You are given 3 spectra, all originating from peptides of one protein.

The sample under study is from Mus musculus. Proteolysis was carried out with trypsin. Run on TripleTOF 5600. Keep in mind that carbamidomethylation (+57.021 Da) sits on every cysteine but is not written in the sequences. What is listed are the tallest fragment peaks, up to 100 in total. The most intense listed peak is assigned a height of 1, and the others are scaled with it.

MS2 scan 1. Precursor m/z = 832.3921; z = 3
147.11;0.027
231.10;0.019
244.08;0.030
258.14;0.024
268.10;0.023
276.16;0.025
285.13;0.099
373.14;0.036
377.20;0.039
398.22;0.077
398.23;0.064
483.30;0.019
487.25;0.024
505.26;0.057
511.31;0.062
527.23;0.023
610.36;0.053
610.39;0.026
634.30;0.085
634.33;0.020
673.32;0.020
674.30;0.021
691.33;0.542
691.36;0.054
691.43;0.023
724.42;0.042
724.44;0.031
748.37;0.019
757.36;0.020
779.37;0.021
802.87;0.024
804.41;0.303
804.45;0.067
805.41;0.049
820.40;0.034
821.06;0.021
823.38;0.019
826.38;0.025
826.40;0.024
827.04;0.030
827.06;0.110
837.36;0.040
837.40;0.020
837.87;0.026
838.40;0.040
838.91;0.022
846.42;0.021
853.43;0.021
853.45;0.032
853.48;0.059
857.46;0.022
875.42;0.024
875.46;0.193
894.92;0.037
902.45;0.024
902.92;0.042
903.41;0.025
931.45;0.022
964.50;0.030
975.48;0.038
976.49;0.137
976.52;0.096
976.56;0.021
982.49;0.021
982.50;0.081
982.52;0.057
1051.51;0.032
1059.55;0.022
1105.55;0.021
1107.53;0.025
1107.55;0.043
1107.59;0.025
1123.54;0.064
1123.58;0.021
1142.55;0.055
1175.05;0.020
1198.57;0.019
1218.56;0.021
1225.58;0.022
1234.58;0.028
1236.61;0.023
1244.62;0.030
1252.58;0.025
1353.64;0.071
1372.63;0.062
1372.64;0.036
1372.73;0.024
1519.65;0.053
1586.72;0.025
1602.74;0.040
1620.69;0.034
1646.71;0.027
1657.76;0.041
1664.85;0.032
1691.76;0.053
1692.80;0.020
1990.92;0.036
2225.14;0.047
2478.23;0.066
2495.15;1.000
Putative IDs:
* FHLIVNEECTEM(ox)TAIGEQTEK: 0.99
Interpreted peaks: TE internal at 231.10; y2 at 276.16; b2 at 285.13; NEE internal at 373.14; y3 at 377.20; b3 at 398.22; y4-H2O at 487.25; y4 at 505.26; b4 at 511.31; b5 at 610.36; y5 at 634.30; y6-H2O at 673.32; y6-NH3 at 674.30; y6 at 691.33; b6 at 724.42; y7 at 804.41; precursor-H2O 3+ at 826.38; b14-H2O 2+ at 837.36; b14-NH3 2+ at 837.87; b7 at 853.45; y8-H2O at 857.46; y8 at 875.46; b15 2+ at 902.92; b16 2+ at 931.45; b8-H2O at 964.50; y9 at 976.49; b8 at 982.50; y10 at 1123.54; b9 at 1142.55; b20 2+ at 1175.05; b10-H2O at 1225.58; y11-H2O at 1234.58; y11 at 1252.58; y12 at 1353.64; b11 at 1372.63; b12 at 1519.65; b13 at 1620.69; b14 at 1691.76; b17 at 1990.92; precursor at 2495.15

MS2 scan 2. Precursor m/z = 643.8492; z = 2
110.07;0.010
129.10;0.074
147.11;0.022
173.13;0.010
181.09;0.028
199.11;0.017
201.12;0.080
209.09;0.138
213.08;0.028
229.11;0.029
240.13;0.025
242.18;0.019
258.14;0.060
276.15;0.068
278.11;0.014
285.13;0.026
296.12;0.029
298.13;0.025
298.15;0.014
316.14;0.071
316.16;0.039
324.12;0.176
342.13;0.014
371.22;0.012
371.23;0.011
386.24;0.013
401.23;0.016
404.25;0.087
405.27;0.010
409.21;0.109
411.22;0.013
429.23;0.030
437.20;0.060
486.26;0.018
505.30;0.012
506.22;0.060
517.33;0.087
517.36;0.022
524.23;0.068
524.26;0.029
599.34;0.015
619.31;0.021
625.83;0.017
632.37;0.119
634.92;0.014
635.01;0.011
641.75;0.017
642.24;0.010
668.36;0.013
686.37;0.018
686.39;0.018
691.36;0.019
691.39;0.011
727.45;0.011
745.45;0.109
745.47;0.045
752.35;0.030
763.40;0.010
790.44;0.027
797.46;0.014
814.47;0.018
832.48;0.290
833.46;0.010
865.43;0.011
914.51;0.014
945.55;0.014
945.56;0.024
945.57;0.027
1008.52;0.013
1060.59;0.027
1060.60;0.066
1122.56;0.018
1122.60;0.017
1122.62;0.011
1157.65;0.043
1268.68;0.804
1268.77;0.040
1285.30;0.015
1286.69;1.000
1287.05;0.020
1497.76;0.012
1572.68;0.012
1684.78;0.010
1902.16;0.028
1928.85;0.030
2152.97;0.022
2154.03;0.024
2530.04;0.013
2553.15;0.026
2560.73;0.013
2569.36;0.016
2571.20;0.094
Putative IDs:
* EPDLSLDIKEK: 0.99
Interpreted peaks: a2 at 199.11; b2-H2O at 209.09; y2-H2O at 258.14; y2 at 276.15; b3-H2O at 324.12; b3 at 342.13; y3-H2O at 386.24; y3 at 404.25; DLSL internal at 429.23; b4-H2O at 437.20; DIKE internal at 486.26; y4 at 517.33; b5-H2O at 524.23; y5 at 632.37; y6 at 745.45; b7-H2O at 752.35; y7-H2O at 814.47; y7 at 832.48; b8-H2O at 865.43; y8 at 945.56; y9 at 1060.59; b10-H2O at 1122.56; y10 at 1157.65; precursor at 1286.69

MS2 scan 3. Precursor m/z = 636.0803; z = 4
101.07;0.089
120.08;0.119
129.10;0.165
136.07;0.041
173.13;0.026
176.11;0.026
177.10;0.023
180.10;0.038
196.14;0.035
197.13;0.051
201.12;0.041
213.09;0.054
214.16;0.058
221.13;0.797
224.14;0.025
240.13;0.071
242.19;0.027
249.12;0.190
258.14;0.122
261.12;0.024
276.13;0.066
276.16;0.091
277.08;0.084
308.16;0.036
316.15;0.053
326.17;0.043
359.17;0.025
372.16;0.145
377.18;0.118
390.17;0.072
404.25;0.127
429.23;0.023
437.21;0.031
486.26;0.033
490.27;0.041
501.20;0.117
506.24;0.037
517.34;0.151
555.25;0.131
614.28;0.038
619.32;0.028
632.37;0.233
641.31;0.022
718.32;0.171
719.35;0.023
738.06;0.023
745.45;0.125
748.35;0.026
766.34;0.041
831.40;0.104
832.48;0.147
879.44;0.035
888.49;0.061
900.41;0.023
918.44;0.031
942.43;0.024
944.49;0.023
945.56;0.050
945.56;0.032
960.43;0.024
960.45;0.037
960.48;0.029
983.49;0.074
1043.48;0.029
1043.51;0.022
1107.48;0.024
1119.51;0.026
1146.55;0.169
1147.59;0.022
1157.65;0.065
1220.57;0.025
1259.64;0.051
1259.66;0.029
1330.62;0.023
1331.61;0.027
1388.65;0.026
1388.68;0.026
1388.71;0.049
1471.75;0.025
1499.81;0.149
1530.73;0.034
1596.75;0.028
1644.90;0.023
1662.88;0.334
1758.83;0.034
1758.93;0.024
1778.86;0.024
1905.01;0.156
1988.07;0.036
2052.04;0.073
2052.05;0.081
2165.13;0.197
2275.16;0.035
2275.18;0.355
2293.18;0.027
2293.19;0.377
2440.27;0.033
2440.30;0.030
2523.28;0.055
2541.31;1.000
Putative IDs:
* TFQLM(ox)ELYGREPDLSLDIKEK: 0.99
Interpreted peaks: imm(F) at 120.08; imm(Y) at 136.07; LS-CO internal at 173.13; LS internal at 201.12; a2 at 221.13; IK internal at 242.19; b2 at 249.12; FQ internal at 276.13; y2 at 276.16; DLS internal at 316.15; b3-H2O at 359.17; LM(ox)E-H2O internal at 372.16; b3 at 377.18; LM(ox)E internal at 390.17; y3 at 404.25; DLSL internal at 429.23; DIKE internal at 486.26; b4 at 490.27; YGRE internal at 506.24; y4 at 517.34; y5 at 632.37; y6 at 745.45; b6 at 766.34; y7 at 832.48; b7 at 879.44; y15 2+ at 888.49; y16-NH3 2+ at 944.49; y8 at 945.56; y10 at 1157.65; y13 at 1499.81; b13 at 1596.75; y14 at 1662.88; y15-NH3 at 1758.93; b15-H2O at 1778.86; y16 at 1905.01; y17 at 2052.04; y18 at 2165.13; y19-H2O at 2275.16; y19 at 2293.18; y20 at 2440.27; precursor at 2541.31

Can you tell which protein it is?
Major urinary protein 3 (Mup3, P04939).

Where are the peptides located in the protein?
FHLIVNEECTEMTAIGEQTEK (78-98), TFQLMELYGREPDLSLDIKEK (135-155), EPDLSLDIKEK (145-155).

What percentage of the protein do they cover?
Together they cover 42 out of 184 residues (23%).